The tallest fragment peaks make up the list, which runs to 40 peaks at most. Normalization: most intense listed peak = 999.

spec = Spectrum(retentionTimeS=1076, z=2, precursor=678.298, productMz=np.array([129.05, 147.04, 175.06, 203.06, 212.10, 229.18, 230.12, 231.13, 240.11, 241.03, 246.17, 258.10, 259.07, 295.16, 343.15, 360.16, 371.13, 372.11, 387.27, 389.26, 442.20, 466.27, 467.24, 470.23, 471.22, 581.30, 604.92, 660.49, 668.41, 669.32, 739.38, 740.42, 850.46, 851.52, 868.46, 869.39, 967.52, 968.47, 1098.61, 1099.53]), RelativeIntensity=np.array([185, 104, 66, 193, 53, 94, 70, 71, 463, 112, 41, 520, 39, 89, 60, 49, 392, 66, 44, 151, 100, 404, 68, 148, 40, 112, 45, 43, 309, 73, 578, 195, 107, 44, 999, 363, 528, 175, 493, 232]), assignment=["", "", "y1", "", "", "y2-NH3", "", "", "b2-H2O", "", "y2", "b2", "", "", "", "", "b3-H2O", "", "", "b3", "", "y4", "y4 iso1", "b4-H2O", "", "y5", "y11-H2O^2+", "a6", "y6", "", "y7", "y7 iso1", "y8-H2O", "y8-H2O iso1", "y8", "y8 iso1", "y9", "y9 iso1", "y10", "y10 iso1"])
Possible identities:
1. EQMVEASDGYAR [firm]
Calculated mass: 1354.5823 Da | Explained intensity: 83% | From protein: Large ribosomal subunit protein bL9 (rplI, B8I4B5) | Order taken from the database: E1-Q2, G9-Y10

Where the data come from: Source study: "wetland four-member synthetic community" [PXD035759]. The sample: organism: Ruminiclostridium cellulolyticum + Desulfovibrio vulgaris + Methanospirillum hungatei + Methanosaeta concilii; strain: H10 + Hildenborough + JF-1 + GP6; material: cells (quad-culture cell pellet); medium: modified VM medium with 10 g/L cellulose. The digest was prepared with trypsin. Fragmentation by HCD; spectra measured on LTQ Orbitrap Elite. MS2 resolution: low (0.5 m/z tolerance).